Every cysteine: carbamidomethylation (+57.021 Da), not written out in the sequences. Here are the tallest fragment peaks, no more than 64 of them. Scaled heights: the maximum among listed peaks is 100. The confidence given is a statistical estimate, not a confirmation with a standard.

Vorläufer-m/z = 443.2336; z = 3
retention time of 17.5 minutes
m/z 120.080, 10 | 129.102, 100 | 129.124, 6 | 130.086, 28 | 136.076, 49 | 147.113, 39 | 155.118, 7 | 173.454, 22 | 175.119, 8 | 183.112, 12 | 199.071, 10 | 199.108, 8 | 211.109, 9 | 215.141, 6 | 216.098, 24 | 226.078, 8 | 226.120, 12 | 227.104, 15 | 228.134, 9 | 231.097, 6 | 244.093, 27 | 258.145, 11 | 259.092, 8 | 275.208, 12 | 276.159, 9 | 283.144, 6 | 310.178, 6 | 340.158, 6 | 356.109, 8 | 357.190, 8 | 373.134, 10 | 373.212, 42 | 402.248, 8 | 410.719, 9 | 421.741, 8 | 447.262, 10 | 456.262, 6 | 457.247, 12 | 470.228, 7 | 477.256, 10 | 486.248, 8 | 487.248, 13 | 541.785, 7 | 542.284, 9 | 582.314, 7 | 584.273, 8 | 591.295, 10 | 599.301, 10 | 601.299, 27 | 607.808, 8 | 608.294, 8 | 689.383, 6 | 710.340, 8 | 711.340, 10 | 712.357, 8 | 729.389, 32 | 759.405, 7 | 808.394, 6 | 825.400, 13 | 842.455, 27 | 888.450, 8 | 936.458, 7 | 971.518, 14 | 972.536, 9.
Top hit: INEELKNNPEK (0.99)
PTMs: none | Intensity explained: 49% | Cleavages seen: 10 of 10 | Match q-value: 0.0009 | Residues whose order the peaks leave open: none
Peak annotations: 129.102 -> y1-H2O | 130.086 -> y1-NH3 | 147.113 -> y1 | 211.109 -> b2-NH3 | 228.134 -> b2 | 258.145 -> y2-H2O | 276.159 -> y2 | 357.190 -> int. KNN | 373.134 -> int. NEE | 373.212 -> y3 | 421.741 -> y7++ | 470.228 -> y4-NH3 | 477.256 -> y8-H2O++ | 487.248 -> y4 | 541.785 -> y9-H2O++ | 542.284 -> y9-H2O++ isotope | 584.273 -> y5-NH3 | 591.295 -> b10++ | 599.301 -> b5 | 601.299 -> y5 | 607.808 -> y10++ | 712.357 -> y6-NH3 | 729.389 -> y6 | 971.518 -> y8

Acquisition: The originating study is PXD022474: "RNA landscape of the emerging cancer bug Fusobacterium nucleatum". Organism: Fusobacterium nucleatum subsp. nucleatum ATCC 23726. The sample: strain: ATCC 23726. Proteins were digested with trypsin. How were the spectra acquired? On Orbitrap Fusion, using HCD.